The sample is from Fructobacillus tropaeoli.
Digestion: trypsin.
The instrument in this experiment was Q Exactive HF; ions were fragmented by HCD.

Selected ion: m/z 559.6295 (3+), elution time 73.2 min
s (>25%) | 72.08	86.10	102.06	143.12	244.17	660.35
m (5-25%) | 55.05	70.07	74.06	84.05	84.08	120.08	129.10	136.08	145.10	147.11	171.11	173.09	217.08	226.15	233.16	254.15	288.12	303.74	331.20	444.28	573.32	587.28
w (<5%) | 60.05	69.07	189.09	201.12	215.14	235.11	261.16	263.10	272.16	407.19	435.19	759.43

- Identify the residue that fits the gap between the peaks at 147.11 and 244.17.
  The gap comes to 97.06. The residue that fits is proline (P), residue mass 97.05.

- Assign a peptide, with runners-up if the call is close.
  {"GLTADFIEAVSEISPK": "secure, 99%"}

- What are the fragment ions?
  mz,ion
60.05,S immonium
70.07,P immonium
72.08,V immonium
74.06,y1 2+
84.05,E-H2O immonium
84.08,K-NH3 immonium
86.10,L/I immonium
102.06,E immonium
120.08,F immonium
129.10,y1-H2O
143.12,a2
145.10,int TA-CO
147.11,y1
171.11,b2
173.09,int TA
189.09,int SE-CO
201.12,int IS
215.14,int LT
217.08,int SE
226.15,y2-H2O
233.16,int FI-CO
235.11,int DF-CO
244.17,y2
254.15,b3-H2O
261.16,int FI
263.10,int DF
272.16,b3
288.12,int TAD
331.20,y3
435.19,int TADF
444.28,y4
573.32,y5
587.28,b6-H2O
660.35,y6
759.43,y7

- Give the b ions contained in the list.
  b2 and b3.

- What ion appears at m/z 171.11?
  m/z 171.11, ion b2, the first 2 residues (GL), charge 1+.

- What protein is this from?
  TrmA/RlmC/RlmD family (TrmA) (R53137_KAKDMLNK_00497, A0ABM9MRH6), residues 396 to 411; the same sequence is also encoded elsewhere (other genes: 1).

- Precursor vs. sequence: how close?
  The m/z should be 559.6296 in theory, so the error is -0.1 ppm.